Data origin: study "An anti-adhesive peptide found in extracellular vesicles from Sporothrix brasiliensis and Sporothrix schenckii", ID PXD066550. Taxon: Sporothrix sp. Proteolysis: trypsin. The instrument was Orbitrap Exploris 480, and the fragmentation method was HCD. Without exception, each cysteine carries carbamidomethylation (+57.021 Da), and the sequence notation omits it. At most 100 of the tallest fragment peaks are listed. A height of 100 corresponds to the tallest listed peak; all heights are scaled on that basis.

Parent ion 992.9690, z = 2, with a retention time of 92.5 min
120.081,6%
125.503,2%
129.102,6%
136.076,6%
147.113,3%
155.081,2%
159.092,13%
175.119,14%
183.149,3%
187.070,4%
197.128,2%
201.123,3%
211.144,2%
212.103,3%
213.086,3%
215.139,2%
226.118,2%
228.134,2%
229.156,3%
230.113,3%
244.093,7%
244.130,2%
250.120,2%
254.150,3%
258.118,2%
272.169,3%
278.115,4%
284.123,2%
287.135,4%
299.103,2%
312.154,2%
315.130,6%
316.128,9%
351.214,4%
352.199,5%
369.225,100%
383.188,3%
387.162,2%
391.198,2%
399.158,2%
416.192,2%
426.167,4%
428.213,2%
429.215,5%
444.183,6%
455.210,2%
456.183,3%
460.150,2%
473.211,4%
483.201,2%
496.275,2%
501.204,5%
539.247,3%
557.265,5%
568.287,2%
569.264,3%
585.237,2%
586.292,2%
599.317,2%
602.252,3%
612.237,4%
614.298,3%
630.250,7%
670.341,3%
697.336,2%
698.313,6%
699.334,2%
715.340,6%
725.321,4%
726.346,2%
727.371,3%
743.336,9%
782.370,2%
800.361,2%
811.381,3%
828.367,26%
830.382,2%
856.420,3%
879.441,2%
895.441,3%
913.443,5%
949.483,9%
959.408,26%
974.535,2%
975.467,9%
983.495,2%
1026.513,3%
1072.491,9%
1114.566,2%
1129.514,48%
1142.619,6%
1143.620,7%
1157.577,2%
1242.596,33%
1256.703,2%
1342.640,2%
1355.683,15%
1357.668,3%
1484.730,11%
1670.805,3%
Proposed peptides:
#1 GEGAWEILGIMPCSDPPR - 0.99
Mods: only the fixed ones
Formula: C86H133N23O27S2
Calculated monoisotopic mass: 1983.9183 Da
Bond coverage: 13 of 17
Residues whose order the peaks leave open: G1-E2, P12-D15
Marked peaks:
| m/z | ion |
|---|---|
| 175.119 | y1 |
| 272.169 | y2 |
| 369.225 | y3 |
| 828.367 | y7 |
| 959.408 | y8 |
| 1072.491 | y9 |
| 1129.514 | y10 |
| 1242.596 | y11 |
| 1355.683 | y12 |
| 1484.730 | y13 |
| 1670.805 | y14 |
| 187.070 | b2 |
| 244.093 | b3 |
| 315.130 | b4 |
| 501.204 | b5 |
| 630.250 | b6 |
| 743.336 | b7 |
| 856.420 | b8 |
| 913.443 | b9 |
| 1157.577 | b11 |
| 351.214 | y3-H2O |
| 352.199 | y3-NH3 |
| 483.201 | b5-H2O |
| 612.237 | b6-H2O |
| 725.321 | b7-H2O |
| 287.135 | a4 |
| 473.211 | a5 |
| 715.340 | a7 |
| 213.086 | internal DP |
| 316.128 | internal WE |
| 429.215 | internal WEI |
| 460.150 | internal PCSD |
| 159.092 | imm. W |